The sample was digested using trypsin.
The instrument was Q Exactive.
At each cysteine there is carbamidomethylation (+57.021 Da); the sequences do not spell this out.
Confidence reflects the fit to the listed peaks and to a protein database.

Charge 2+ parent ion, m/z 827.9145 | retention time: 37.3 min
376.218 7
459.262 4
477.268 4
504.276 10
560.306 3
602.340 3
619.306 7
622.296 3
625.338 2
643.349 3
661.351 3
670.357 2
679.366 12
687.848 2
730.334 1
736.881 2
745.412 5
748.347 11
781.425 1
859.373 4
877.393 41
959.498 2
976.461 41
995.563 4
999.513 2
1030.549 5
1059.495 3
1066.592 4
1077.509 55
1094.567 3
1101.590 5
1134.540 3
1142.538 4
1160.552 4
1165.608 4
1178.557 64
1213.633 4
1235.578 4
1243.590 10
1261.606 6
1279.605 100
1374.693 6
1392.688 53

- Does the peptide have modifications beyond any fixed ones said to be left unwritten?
  No, nothing to report.

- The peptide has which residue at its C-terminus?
  Arginine, i.e. R.

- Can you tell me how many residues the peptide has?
  Number of residues: 14.

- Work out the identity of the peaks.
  {"y4": 504.276, "y5 +D": 619.306, "y6 +E": 748.347, "y7 +E": 877.393, "y8 +V": 976.461, "y9 +T": 1077.509, "y10 +T": 1178.557, "y11 +T": 1279.605, "y12 +L": 1392.688, "b4": 477.268, "b6 +TT": 679.366, "y6-H2O": 730.334, "y7-H2O": 859.373, "y9-H2O": 1059.495, "y10-H2O": 1160.552, "y12-H2O²⁺": 687.848, "b4-H2O": 459.262, "b5-H2O": 560.306, "b6-H2O": 661.351}

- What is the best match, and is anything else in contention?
  VYLTTTVEEDLDTR
Confidence in the match: secure